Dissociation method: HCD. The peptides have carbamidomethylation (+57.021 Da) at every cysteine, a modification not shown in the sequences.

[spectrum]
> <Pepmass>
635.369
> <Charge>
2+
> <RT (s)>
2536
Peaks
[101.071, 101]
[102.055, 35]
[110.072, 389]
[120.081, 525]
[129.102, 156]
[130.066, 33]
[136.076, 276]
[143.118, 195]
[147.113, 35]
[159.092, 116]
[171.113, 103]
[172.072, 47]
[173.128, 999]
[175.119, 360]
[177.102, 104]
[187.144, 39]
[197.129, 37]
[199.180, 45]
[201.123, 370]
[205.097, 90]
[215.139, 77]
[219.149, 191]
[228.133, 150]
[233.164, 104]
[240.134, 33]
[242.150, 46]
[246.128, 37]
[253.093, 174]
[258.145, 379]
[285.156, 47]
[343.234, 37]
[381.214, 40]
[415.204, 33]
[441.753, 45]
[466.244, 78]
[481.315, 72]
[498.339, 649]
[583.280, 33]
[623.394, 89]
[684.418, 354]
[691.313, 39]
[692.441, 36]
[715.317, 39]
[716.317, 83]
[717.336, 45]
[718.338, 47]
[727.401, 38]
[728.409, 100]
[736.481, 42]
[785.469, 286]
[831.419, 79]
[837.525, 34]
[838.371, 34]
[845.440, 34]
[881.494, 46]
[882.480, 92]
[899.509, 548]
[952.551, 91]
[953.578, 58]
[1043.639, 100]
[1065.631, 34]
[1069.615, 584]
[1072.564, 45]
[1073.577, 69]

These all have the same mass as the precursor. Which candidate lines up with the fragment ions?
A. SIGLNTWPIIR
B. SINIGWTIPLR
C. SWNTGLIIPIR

The peptide is SIGLNTWPIIR (A). The b and y ions that match come to 8 for A, 5 for B and 2 for C.

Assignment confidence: 99%
What each peak is: 143.12 is IG-CO internal; 159.09 is immonium W; 171.11 is IG internal; 173.13 is a2; 175.12 is y1; 201.12 is b2; 228.13 is LN internal; 240.13 is b3-H2O; 258.15 is b3; 285.16 is GLN internal; 481.32 is y4-NH3; 498.34 is y4; 684.42 is y5; 785.47 is y6; 881.49 is y7-H2O; 882.48 is y7-NH3; 899.51 is y7; 1069.62 is y9